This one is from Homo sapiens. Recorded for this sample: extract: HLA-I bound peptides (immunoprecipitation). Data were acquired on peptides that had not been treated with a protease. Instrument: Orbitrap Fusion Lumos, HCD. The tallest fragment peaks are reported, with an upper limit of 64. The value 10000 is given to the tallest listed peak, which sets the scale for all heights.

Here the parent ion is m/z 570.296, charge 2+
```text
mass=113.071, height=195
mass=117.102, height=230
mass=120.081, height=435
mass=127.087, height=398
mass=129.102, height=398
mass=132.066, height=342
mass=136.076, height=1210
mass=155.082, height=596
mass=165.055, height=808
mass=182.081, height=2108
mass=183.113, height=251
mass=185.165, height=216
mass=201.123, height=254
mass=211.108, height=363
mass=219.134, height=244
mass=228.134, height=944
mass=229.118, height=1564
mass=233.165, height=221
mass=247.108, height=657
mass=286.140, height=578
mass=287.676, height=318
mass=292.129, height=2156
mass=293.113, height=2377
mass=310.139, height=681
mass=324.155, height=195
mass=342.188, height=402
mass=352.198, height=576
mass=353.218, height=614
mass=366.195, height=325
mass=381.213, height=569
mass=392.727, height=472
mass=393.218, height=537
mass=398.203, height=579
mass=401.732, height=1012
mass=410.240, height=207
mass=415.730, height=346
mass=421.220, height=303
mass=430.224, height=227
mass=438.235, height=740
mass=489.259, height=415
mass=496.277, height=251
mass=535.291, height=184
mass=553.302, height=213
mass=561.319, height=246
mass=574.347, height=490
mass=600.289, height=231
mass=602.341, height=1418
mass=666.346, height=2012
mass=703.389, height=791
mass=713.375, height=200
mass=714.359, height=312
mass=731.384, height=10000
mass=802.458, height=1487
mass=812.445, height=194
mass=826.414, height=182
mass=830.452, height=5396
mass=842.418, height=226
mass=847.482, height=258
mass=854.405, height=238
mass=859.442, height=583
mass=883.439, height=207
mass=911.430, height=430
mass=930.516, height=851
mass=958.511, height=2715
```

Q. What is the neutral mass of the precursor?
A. From (m/z − 1.00728) × 2 we get 1138.577 Da.

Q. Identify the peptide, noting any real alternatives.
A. GQRFLEVQY
Confidence: 99%

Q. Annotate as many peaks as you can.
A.
y1: 182.081
y2: 310.139
b3: 342.188
b4: 489.259
b5: 602.341
b6: 731.384
b6^2: 366.195
b7: 830.452
b7^2: 415.730
b8: 958.511
y2-H2O: 292.129
y2-NH3: 293.113
b6-H2O: 713.375
b6-NH3: 714.359
b7-H2O: 812.445
a5: 574.347
a6: 703.389
a7: 802.458
a8: 930.516
int(EV-CO): 201.123
int(EV-H2O): 211.108
int(VQ): 228.134
int(EV): 229.118
F immonium: 120.081
Y immonium: 136.076

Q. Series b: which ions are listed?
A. b3, b4, b5, b6, b7 and b8.